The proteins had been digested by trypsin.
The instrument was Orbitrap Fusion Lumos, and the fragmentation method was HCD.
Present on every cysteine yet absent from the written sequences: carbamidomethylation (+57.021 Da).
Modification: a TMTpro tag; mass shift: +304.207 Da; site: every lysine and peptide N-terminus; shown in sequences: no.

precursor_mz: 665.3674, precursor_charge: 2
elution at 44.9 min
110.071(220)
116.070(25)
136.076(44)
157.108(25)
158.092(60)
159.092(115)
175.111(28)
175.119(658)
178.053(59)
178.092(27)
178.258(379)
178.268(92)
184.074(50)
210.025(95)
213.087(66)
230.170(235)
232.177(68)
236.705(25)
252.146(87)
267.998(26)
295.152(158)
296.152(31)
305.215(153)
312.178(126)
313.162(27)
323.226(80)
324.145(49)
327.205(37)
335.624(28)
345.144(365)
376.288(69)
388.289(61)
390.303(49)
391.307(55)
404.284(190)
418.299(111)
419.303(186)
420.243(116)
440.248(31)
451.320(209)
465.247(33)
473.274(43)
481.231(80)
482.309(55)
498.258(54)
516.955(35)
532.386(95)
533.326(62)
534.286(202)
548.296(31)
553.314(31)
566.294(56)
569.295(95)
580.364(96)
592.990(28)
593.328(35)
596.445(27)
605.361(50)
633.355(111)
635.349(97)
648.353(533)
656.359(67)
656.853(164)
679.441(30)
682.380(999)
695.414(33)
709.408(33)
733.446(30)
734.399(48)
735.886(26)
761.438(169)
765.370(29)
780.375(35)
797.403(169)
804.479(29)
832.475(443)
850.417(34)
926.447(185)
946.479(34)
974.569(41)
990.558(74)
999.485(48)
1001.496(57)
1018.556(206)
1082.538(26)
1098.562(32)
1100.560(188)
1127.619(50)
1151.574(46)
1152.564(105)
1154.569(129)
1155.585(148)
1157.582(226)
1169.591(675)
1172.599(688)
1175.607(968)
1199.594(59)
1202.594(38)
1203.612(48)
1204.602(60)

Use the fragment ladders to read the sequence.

The 2+ precursor at m/z 665.3674 corresponds to a neutral mass of 1328.720 Da.

y ions in order from the C-terminus, measured from water plus a proton (19.018):
y1 175.119: +156.101 = R
y2 312.178: +137.059 = H
y3 498.258: +186.080 = W
y4 569.295: +71.037 = A
y5 682.380: +113.085 = L/I
y6 797.403: +115.023 = D
y7 926.447: +129.044 = E
MH+ exceeds the last y ion by 403.28, corresponding to V with the terminal +304.21

Starting from a proton (1.007), the b series reads from the N-terminus:
b1 404.284: +403.277 = V with the terminal +304.21
b2 533.326: +129.042 = E
b3 648.353: +115.027 = D
b4 761.438: +113.085 = L/I
b5 832.475: +71.037 = A
b6 1018.556: +186.081 = W
Delta mass, final b ion to full peptide (MH+ minus water): 293.16 = a gap consistent with H + R

VEDLAWHR matches; calculated mass 1328.716 Da. The ladders do not distinguish L from I.

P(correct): 0.99
Ions assigned: 110.07 is immonium H; 157.11 is y1-H2O+; 158.09 is y1-NH3+; 159.09 is immonium W; 175.12 is y1+; 295.15 is y2-NH3+; 305.22 is cleaved tag; 312.18 is y2+; 376.29 is a1+; 404.28 is b1+; 481.23 is y3-NH3+; 498.26 is y3+; 533.33 is b2+; 569.30 is y4+; 648.35 is b3+; 656.36 is p-H2O++; 656.85 is p-NH3++; 682.38 is y5+; 733.45 is a4+; 761.44 is b4+; 780.38 is y6-NH3+; 797.40 is y6+; 804.48 is a5+; 832.48 is b5+; 926.45 is y7+; 990.56 is a6+; 1018.56 is b6+